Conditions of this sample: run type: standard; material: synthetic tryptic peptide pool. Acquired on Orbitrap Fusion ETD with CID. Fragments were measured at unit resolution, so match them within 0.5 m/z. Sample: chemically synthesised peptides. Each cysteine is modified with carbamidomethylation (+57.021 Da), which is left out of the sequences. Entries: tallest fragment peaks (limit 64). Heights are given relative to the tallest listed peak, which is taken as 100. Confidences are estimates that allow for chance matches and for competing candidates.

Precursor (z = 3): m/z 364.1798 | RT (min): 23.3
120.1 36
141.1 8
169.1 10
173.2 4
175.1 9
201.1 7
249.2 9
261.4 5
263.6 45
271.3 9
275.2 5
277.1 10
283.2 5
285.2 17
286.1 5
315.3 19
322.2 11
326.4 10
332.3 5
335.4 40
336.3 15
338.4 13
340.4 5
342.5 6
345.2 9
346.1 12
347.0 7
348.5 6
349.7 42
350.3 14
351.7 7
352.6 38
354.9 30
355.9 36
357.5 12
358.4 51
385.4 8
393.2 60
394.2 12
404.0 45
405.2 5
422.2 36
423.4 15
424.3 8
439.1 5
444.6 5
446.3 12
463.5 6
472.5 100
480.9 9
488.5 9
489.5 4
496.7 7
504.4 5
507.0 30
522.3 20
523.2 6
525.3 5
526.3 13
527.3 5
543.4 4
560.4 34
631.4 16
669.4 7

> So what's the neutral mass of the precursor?
Take the m/z, subtract 1.00728, multiply what remains by 3, and you get 1089.518 Da.

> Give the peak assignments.
175.1 y(1), 322.2 y(2), 393.2 y(3), 522.3 y(4), 669.4 y(5), 335.4 y(5)^2, 404.0 y(6)^2, 472.5 y(7)^2, 315.3 y(7)^3, 422.2 b(3), 349.7 b(5)^2, 385.4 b(6)^2, 326.4 y(5)-H2O^2, 285.2 b(2) or b(4)^2, 358.4 parent-H2O^3, 120.1 Imm-F, 523.2 y(4) isotope

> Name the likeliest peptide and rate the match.
FHHFEAFR
Certainty: 0.99
Lower-ranked matches: none

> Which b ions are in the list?
b3, b5 and b6.

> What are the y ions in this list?
y1, y2, y3, y4, y5, y6 and y7.